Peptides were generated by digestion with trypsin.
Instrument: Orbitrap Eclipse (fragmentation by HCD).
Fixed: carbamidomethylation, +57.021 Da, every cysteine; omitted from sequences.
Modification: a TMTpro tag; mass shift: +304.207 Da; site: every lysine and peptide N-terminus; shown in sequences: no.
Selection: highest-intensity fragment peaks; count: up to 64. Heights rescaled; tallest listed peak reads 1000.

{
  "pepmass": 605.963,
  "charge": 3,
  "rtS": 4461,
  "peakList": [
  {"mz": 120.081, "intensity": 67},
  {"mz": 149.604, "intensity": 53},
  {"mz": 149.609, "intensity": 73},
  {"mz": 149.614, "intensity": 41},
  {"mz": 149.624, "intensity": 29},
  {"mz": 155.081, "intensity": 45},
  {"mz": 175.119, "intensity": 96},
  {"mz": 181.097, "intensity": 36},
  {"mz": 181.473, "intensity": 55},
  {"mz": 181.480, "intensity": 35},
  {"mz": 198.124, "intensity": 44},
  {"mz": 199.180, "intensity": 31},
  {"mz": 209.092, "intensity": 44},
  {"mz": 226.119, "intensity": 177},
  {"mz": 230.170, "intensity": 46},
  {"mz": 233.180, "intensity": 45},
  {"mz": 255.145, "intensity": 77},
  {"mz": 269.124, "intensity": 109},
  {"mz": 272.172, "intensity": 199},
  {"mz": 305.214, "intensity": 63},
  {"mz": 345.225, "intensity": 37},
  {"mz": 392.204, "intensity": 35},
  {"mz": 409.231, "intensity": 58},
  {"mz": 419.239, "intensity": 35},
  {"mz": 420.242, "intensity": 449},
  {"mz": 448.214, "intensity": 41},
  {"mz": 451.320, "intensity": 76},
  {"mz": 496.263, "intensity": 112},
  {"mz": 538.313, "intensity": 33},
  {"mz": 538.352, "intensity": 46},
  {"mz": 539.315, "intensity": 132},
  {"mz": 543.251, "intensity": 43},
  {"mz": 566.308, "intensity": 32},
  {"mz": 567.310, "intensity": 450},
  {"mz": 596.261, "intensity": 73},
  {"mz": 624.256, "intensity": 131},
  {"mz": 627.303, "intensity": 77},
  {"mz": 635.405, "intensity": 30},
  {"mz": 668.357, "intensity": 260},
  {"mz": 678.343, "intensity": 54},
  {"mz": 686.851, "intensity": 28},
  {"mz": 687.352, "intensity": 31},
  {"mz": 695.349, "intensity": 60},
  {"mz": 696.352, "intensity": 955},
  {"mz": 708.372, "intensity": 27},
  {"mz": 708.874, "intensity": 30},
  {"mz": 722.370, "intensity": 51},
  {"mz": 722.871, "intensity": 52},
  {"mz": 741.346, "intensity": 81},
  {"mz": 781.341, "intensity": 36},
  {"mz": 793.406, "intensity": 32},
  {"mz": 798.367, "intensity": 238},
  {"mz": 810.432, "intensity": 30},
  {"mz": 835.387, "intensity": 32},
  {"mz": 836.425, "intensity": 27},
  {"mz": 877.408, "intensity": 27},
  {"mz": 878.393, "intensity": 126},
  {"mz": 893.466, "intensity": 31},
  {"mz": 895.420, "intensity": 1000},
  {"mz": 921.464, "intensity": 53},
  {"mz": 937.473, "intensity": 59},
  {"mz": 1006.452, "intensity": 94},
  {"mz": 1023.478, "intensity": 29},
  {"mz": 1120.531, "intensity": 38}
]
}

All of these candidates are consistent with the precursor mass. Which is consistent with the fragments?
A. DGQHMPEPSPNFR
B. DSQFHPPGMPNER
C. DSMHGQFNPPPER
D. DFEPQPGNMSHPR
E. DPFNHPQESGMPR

DFEPQPGNMSHPR, labeled D. Series b and y, matched ions: 2 for A, 2 for B, 2 for C, 16 for D and 3 for E.

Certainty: very high
Ion assignments: 120.081 (immonium F), 155.081 (internal PG), 175.119 (y(1)+), 198.124 (internal PQ-CO), 226.119 (internal PQ), 255.145 (y(2)-NH3+), 269.124 (internal PGN), 272.172 (y(2)+), 305.214 (cleaved tag), 392.204 (y(3)-NH3+), 409.231 (y(3)+), 420.242 (b(1)+), 448.214 (y(8)++), 496.263 (y(4)+), 539.315 (a(2)+), 567.310 (b(2)+), 624.256 (internal PGNMSH), 627.303 (y(5)+), 668.357 (a(3)+), 678.343 (b(3)-H2O+), 696.352 (b(3)+), 741.346 (y(6)+), 781.341 (y(7)-NH3+), 793.406 (b(4)+), 798.367 (y(7)+), 877.408 (y(8)-H2O+), 878.393 (y(8)-NH3+), 893.466 (a(5)+), 895.420 (y(8)+), 921.464 (b(5)+), 1006.452 (y(9)-NH3+), 1023.478 (y(9)+), 1120.531 (y(10)+)